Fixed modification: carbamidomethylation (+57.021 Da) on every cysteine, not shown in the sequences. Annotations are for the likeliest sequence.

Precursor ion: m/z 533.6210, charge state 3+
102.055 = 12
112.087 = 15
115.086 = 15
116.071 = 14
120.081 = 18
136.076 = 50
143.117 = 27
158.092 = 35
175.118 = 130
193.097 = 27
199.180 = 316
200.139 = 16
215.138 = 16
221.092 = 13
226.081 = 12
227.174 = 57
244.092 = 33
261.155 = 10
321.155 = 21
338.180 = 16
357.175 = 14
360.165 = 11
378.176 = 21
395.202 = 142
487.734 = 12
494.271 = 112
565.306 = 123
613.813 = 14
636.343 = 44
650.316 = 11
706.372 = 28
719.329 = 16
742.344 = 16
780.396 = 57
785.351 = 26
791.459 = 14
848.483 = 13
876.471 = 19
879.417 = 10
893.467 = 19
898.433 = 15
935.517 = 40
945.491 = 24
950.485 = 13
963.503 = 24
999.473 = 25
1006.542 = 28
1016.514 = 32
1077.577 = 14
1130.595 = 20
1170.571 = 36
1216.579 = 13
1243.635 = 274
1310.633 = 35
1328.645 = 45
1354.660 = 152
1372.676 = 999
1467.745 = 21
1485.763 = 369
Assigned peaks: nothing assigned
Best candidate: none found
Precursor neutral mass: 1597.841 Da

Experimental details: Experimental condition: material: cell pellet. The proteins had been digested by trypsin. The measurements were made on Q Exactive.